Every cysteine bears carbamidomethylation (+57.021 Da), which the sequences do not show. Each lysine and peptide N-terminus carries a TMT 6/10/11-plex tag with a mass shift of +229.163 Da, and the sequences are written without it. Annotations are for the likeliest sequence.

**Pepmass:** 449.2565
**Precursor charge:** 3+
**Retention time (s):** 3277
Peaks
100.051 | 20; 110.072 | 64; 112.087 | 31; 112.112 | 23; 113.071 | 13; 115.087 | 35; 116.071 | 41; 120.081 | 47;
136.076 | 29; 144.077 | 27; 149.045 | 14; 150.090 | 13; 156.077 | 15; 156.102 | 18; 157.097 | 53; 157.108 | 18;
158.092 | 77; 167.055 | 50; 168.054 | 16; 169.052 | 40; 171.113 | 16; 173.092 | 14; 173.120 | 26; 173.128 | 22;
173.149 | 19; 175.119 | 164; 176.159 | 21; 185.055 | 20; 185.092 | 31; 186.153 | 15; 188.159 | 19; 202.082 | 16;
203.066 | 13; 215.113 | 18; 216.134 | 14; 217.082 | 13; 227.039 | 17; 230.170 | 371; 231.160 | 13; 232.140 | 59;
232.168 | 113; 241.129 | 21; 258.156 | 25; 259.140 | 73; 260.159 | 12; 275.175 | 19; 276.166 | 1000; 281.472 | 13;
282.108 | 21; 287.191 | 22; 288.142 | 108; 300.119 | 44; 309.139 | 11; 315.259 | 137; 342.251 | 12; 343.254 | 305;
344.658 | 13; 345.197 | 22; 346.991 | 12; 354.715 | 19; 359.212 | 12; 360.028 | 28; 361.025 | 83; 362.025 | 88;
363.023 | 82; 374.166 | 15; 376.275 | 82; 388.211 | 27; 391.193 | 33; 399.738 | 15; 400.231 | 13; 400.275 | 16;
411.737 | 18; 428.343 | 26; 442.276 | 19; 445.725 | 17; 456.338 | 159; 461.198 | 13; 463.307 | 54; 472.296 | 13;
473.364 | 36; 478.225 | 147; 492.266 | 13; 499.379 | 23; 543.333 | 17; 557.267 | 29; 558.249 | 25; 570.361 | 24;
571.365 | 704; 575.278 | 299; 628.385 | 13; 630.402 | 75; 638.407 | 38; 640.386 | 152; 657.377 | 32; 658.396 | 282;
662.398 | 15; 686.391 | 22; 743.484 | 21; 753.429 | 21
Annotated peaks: 175.119 is y(1) +R, 276.166 is y(2) +T, 391.193 is y(3) +D, 478.225 is y(4) +S, 575.278 is y(5) +P, 288.142 is y(5)++, 343.254 is b(1) +L, 456.338 is b(2) +L, 571.365 is b(3) +D, 658.396 is b(4) +S, 157.108 is y(1)-H2O, 158.092 is y(1)-NH3, 258.156 is y(2)-H2O, 259.140 is y(2)-NH3, 374.166 is y(3)-NH3, 461.198 is y(4)-NH3, 557.267 is y(5)-H2O, 558.249 is y(5)-NH3, 640.386 is b(4)-H2O, 315.259 is a(1), 428.343 is a(2), 630.402 is a(4), 157.097 is internal PS-CO, 185.055 is internal DS-H2O, 185.092 is internal PS, 203.066 is internal DS, 217.082 is internal DT, 282.108 is internal PSD-H2O, 300.119 is internal PSD, 112.087 is imm(R-NH3), 230.170 is intact tag
Leading candidate: LLDSLPSDTR
Certainty: confident
PTMs: only the fixed ones; Chemical formula: C55[13C]4H101N14[15N]O20; Mass error: +1.8 ppm; Matched intensity: 70%; Source protein: Plasma protease C1 inhibitor (SERPING1, P05155); Position in protein: 277-286

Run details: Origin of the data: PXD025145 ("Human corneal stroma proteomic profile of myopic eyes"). The sample under study is from Homo sapiens. enzyme=trypsin. Note that the data were acquired on Q Exactive with HCD fragmentation.